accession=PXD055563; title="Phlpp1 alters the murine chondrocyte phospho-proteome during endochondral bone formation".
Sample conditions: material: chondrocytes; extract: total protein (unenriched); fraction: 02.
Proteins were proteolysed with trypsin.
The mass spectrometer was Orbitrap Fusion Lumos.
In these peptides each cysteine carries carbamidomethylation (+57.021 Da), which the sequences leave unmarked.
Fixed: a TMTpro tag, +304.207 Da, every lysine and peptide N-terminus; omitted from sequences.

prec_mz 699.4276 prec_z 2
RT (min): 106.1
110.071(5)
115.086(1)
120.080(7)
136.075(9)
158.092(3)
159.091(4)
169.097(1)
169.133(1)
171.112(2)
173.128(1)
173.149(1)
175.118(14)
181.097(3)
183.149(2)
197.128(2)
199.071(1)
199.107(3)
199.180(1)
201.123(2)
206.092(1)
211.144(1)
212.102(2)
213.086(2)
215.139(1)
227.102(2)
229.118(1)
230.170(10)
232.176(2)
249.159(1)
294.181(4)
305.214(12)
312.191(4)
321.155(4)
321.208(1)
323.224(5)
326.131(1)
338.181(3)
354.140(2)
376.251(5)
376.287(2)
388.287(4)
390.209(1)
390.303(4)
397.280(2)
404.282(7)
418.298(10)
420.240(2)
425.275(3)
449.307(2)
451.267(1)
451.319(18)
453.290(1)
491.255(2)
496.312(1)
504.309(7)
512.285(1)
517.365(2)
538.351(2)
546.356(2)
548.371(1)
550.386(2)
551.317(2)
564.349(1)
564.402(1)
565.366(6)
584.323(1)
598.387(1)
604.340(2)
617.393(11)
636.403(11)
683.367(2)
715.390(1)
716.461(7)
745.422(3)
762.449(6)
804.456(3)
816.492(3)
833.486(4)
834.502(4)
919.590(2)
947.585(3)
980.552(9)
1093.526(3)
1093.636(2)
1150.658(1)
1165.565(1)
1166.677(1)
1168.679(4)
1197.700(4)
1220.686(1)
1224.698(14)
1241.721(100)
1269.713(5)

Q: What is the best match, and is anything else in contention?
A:
- LFAPTLIYR - 99%

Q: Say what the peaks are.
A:
175.12 y1
305.21 whole tag
636.40 b3
418.30 b1
136.08 imm. Y
980.55 y8
120.08 imm. F
565.37 b2
762.45 y6
834.50 b5
312.19 int(PTL)
833.49 y7
390.30 a1
321.16 y2-NH3
294.18 int(PTL-H2O)
947.59 b6
425.28 int(PTLI)
158.09 y1-NH3
745.42 y6-NH3
338.18 y2
816.49 b5-H2O
919.59 a6
451.27 y3
564.35 y4

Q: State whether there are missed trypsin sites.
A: None were missed.

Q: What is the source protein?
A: Sterol O-acyltransferase 1 (Soat1, Q61263), residues 291 to 299.

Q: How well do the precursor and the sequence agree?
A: Calc. m/z 699.4274, error +0.2 ppm.

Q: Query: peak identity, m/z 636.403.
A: m/z 636.403 is assigned as b3, that is, the first 3 residues (LFA), charge 1+.